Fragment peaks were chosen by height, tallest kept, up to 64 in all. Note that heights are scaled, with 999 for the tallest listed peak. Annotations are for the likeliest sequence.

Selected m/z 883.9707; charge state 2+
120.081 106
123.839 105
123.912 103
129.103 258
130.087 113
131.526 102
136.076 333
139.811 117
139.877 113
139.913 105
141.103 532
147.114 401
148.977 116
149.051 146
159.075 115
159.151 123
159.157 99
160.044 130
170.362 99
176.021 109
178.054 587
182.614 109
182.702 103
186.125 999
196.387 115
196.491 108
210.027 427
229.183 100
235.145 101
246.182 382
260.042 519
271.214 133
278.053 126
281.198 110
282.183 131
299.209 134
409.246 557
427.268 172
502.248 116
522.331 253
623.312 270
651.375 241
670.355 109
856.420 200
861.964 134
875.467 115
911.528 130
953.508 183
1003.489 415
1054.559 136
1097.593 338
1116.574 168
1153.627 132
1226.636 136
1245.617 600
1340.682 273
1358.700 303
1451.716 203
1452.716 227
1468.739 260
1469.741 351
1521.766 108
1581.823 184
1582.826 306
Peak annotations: y1 +K (147.11), y2 +V (246.18), y3 +Y (409.25), y4 +I (522.33), y5 +E (651.38), y7 +FI (911.53), y9 +GE (1097.59), y10 +E (1226.64), y11 +N (1340.68), y12 +Q (1468.74), y13 +L (1581.82), b2 +K[Carbamidomethyl]L (299.21), b3 +Q (427.27), b5 +NE (670.36), b7 +GE (856.42), b8 +F (1003.49), b8^2+ (502.25), b9 +I (1116.57), b10 +E (1245.62), b10^2+ (623.31), b11 +I (1358.70), b12 +Y (1521.77), y1-H2O (129.10), y1-NH3 (130.09), y12-NH3 (1451.72), b2-H2O (281.20), b2-NH3 (282.18), a2 (271.21), parent-NH3^2+ (875.47), immonium F (120.08), immonium Y (136.08), y12-NH3 iso1 (1452.72), y12 iso1 (1469.74), y13 iso1 (1582.83)
Sequences that fit:
1. K[Carbamidomethyl]LQNEGEFIEIYVK (45%)
2. [Carbamidomethyl]-KLQNEGEFIEIYVK (40%)
Protein's organism: Kuenenia stuttgartiensis | Neutral mass: 1765.927 Da

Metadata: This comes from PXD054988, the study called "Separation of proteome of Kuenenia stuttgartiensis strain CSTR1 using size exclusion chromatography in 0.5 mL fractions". In terms of species, the sample is from Candidatus Kuenenia stuttgartensis. The sample: run type: fraction series; strain: CSTR1; material: cell extract; extract: size exclusion fraction F18 (0.5 mL); fraction: F18. Digestion was done with trypsin. The spectra come from Orbitrap Fusion, and fragmentation was by HCD.